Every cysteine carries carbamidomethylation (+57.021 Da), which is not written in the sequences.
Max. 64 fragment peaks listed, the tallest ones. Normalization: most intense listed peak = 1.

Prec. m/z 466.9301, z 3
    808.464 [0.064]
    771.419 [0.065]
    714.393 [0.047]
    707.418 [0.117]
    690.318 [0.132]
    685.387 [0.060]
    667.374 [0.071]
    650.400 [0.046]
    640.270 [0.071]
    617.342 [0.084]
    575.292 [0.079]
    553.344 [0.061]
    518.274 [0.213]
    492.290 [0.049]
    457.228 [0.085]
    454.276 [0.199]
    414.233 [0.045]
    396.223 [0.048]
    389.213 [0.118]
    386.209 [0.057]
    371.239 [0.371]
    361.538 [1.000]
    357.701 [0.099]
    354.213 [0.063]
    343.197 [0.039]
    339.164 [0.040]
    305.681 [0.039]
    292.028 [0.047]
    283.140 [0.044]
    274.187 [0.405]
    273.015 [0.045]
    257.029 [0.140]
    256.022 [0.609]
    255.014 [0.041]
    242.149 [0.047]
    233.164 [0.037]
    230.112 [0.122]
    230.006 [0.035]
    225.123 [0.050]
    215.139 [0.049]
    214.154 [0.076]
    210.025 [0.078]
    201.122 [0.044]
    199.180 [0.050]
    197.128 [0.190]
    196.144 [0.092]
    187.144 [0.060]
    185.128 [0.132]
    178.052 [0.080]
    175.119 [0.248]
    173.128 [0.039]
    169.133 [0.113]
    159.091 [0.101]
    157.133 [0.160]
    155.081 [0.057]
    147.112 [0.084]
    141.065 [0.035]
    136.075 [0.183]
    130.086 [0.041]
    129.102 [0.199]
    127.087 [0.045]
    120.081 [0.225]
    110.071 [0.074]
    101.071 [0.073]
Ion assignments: {"y1 +R": 175.119, "y2 +V": 274.187, "y3 +P": 371.239, "y4 +M[+15.9949]": 518.274, "y5 +V": 617.342, "y6 +P": 714.393, "y6++": 357.701, "y7 +G": 771.419, "y7++": 386.209, "b2 +LA": 185.128, "b4 +TQ": 414.233, "b7 +LTG": 685.387, "y3-NH3": 354.213, "y4-CH4SO": 454.276, "y5-CH4SO": 553.344, "y6-CH4SO": 650.400, "y7-CH4SO": 707.418, "y8-CH4SO": 808.464, "b4-H2O": 396.223, "b7-H2O": 667.374, "a2": 157.133, "int TQL": 343.197, "Q immonium": 101.071}
Match: LATQLTGPVM[+15.9949]PVR, probability 99%
Modifications: oxidation on M10
Calculated mass: 1397.7701 Da
Precursor error: -1.1 ppm
Explained intensity: 37%
Bonds covered: 9 of 12
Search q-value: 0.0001
Measured neutral mass: 1397.768 Da
Residues the ladder does not order: L1-A2, T3-Q4, L5-T6

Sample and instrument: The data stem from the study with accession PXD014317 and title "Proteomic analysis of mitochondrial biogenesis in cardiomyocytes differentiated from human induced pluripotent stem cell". The study covers Homo sapiens and Mus musculus. The proteins had been digested by trypsin. Spectrometer: Q Exactive.